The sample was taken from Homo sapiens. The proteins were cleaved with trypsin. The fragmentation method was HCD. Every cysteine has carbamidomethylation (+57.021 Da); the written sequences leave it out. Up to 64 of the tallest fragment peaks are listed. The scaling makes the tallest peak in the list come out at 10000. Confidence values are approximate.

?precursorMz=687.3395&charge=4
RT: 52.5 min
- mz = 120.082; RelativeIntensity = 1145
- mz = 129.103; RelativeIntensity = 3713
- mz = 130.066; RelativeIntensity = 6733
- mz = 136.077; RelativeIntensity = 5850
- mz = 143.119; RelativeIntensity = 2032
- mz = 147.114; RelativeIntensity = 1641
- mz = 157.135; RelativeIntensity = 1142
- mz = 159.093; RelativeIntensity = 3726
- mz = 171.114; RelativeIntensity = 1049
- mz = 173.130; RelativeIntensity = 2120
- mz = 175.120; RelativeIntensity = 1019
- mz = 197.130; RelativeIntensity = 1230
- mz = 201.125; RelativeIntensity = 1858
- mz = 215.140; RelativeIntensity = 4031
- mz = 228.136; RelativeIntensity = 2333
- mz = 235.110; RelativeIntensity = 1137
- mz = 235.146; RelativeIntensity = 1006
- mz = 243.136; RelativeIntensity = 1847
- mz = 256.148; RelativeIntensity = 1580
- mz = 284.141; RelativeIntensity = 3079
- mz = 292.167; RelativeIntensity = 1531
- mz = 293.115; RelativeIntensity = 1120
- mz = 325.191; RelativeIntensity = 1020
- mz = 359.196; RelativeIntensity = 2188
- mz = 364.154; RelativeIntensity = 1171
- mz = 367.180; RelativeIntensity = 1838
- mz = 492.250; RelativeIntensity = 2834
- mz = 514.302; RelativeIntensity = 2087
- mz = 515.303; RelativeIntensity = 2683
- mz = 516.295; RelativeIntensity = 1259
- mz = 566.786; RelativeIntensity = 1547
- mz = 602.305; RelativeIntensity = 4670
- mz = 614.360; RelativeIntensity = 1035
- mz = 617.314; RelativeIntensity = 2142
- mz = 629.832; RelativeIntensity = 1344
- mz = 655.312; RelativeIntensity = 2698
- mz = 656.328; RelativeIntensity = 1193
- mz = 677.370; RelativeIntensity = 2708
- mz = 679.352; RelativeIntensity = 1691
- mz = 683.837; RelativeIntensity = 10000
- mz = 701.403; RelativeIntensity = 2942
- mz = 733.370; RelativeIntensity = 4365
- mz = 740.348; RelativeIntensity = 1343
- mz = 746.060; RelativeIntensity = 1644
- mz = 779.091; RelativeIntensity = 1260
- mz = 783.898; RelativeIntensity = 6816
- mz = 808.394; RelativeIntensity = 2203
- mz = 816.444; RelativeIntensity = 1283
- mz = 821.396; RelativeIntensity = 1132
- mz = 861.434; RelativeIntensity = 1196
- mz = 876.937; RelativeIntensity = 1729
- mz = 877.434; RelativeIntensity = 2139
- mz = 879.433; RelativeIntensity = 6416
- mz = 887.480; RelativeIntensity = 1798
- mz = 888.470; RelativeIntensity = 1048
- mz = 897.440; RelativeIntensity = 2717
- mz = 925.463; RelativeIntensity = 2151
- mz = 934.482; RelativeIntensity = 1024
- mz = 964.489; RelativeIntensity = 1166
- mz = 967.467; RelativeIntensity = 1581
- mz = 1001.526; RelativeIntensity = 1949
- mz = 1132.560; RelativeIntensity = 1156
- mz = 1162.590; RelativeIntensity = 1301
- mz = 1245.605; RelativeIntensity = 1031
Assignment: EIYKYEAPWTVYAMNWSVRPDK [0.99]
Molecular formula: C129H184N30O35S
Precursor error: +1.0 ppm
Backbone bonds with an ion: 15 of 21
From protein: DDB1- and CUL4-associated factor 7 (DCAF7, P61962)
Residues: 9-30
Taxon: Homo sapiens
Precursor neutral mass: 2745.329 Da
Order taken from the database: E1-I2, Y3-A7, P20-D21
Peaks accounted for: y1-H2O (129.103) | imm Y (136.077) | y1 (147.114) | imm W (159.093) | internal TV-CO (173.130) | internal TV (201.125) | a2 (215.140) | internal YA (235.110) | b2 (243.136) | internal PW-CO (256.148) | internal PW (284.141) | internal YK (292.167) | internal YE (293.115) | y3 (359.196) | internal YEA (364.154) | internal KYEA (492.250) | y4 (515.303) | y9++ (566.786) | y10++ (602.305) | y5 (614.360) | y15+++ (617.314) | b5-H2O (679.352) | y11++ (683.837) | y6 (701.403) | y12++ (733.370) | y13++ (783.898) | b6-H2O (808.394) | y14++ (876.937) | y14++ iso1 (877.434) | b7-H2O (879.433) | y7 (887.480) | b7 (897.440) | y15++ (925.463) | y8 (1001.526) | y9 (1132.560)